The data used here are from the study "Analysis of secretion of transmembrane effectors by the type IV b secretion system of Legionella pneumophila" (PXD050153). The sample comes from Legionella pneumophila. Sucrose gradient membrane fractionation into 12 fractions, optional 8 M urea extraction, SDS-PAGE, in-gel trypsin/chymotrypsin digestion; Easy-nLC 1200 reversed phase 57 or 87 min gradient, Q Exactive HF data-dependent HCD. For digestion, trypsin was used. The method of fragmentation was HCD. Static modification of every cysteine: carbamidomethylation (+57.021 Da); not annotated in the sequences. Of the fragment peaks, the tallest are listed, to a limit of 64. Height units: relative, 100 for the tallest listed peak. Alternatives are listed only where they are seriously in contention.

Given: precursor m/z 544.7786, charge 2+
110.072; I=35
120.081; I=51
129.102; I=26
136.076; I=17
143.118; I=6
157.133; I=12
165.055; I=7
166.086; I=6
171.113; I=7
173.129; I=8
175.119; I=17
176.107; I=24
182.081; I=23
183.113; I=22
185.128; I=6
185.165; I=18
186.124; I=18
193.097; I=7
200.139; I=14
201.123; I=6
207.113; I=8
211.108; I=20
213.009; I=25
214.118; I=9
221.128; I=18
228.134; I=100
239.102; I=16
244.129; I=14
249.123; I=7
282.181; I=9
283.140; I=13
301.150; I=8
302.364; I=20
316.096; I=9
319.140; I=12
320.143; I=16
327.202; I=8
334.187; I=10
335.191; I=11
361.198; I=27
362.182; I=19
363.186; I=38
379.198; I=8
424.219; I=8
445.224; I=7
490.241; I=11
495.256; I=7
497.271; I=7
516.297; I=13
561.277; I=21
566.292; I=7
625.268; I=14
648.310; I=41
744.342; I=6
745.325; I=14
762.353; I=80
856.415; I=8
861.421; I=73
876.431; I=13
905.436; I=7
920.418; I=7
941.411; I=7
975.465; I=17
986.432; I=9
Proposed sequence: LNVNSAEWR [0.99]
Modifications: none
Error: +1.5 ppm
Matched intensity: 45%
Organism: Legionella pneumophila
Measured neutral mass: 1087.543 Da
Peptide ends: one end was not made by the enzyme
Stretches of unproven order: none
Fragment assignments: 175.119 (y1), 361.198 (y2), 490.241 (y3), 561.277 (y4), 648.310 (y5), 762.353 (y6), 861.421 (y7), 975.465 (y8), 228.134 (b2), 327.202 (b3), 744.342 (y6-H2O), 745.325 (y6-NH3), 211.108 (b2-NH3), 424.219 (b4-NH3), 200.139 (a2), 186.124 (NV-CO internal), 214.118 (NV internal), 283.140 (VNS-H2O internal), 301.150 (VNS internal)